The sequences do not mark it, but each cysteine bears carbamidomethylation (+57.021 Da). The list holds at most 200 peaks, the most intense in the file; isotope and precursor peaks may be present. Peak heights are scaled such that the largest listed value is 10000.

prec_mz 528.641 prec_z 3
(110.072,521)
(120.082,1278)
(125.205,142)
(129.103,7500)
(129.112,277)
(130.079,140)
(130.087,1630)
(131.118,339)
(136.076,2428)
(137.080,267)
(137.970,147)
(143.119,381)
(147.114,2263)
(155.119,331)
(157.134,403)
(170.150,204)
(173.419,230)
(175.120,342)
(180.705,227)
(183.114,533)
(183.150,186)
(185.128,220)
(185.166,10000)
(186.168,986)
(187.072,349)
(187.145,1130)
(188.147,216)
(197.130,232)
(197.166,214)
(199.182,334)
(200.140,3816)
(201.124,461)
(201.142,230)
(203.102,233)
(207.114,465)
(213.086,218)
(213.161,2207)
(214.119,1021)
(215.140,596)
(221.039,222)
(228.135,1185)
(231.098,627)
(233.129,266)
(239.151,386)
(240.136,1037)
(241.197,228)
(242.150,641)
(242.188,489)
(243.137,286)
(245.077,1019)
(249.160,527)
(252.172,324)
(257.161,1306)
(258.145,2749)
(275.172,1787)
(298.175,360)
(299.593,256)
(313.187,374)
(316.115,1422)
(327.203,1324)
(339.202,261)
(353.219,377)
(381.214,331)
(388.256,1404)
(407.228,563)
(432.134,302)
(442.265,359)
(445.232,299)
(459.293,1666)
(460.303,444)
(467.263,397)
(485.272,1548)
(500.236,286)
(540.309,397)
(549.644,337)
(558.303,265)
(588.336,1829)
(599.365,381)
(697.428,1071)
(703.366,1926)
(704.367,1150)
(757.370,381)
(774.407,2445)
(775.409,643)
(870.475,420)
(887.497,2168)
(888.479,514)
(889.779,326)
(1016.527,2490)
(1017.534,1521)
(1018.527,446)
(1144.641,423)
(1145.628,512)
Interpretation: LVNLKELADEALQK
Estimated confidence: 0.99
Mods: none; Monoisotopic mass: 1582.8930 Da; Measured neutral mass: 1582.901 Da
Marked peaks:
129.103,y1-H2O
130.087,y1-NH3
147.114,y1
157.134,int(LA-CO)
185.128,int(LA)
185.166,a2
186.168,a2 M+1
187.072,int(AD)
200.140,int(NL-CO)
201.142,int(NL-CO) M+1
213.161,b2
214.119,int(VN)
215.140,int(EL-CO)
228.135,int(NL)
242.150,int(LQ)
242.188,int(LK)
243.137,int(EL)
245.077,int(DE)
257.161,y2-H2O
258.145,y2-NH3
275.172,y2
313.187,int(ALQ)
316.115,int(ADE)
327.203,b3
388.256,y3
442.265,y4-NH3
459.293,y4
485.272,int(NLKE)
588.336,y5
697.428,b6
703.366,y6
704.367,y6 M+1
757.370,y7-NH3
774.407,y7
775.409,y7 M+1
870.475,y8-NH3
887.497,y8
1016.527,y9
1017.534,y9 M+1
1144.641,y10

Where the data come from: The sample was sourced from Homo sapiens. Recorded for this sample: material: colon mucosa biopsy (sigmoid); clinical group: healthy control; method: nanoLC C18, Q Exactive Plus, positive DDA, label-free. The protein sample was treated with trypsin for digestion. Dissociation method: HCD.